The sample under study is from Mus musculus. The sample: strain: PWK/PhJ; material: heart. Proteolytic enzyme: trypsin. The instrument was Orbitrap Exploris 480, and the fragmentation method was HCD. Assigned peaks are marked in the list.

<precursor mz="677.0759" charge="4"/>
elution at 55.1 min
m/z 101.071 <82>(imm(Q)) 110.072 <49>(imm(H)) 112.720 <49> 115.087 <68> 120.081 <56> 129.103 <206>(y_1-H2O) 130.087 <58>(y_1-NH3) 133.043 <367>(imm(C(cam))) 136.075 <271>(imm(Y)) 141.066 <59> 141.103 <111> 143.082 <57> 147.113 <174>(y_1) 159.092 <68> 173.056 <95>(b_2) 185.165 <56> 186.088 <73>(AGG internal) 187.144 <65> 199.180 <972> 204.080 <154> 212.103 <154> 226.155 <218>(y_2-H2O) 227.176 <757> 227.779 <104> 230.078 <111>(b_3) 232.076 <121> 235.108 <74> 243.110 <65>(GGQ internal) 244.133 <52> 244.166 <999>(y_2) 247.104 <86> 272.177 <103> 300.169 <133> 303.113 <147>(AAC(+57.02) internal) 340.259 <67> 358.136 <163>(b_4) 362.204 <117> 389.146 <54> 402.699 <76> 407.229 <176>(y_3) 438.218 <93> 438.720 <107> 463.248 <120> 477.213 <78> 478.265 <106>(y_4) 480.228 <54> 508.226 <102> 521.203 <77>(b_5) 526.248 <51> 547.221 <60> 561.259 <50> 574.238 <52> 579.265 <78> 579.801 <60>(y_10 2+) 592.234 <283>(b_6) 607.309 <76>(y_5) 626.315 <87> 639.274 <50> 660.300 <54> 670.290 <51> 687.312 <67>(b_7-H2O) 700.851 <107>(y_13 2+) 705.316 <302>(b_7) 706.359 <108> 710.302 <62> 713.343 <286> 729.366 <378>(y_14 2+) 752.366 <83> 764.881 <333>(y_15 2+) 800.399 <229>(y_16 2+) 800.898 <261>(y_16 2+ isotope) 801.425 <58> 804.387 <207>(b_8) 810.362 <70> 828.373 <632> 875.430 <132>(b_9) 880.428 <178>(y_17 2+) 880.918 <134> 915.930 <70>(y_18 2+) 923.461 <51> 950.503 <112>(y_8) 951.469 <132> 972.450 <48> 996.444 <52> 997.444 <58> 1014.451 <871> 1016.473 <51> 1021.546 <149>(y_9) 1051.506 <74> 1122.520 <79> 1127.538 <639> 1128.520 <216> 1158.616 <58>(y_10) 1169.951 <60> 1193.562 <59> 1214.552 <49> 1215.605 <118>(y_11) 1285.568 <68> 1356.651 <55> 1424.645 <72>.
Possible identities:
  DGGQYALVAAC(+57.02)AAGGQGHAMIVEAYPK (prob. 0.99)
Mods: carbamidomethylation on C11
Molecular formula: C117H181N33O37S2
Precursor error: +0.3 ppm
Share of listed intensity explained: 43%
Bonds covered: 22 of 26
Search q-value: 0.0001
Protein match: Trifunctional enzyme subunit beta, mitochondrial (Hadhb, Q99JY0)
Protein positions: 449-475
Protein's organism: Mus musculus
Precursor neutral mass: 2704.274 Da
Residues the ladder does not order: D1-G2, G15-Q16, M20-V22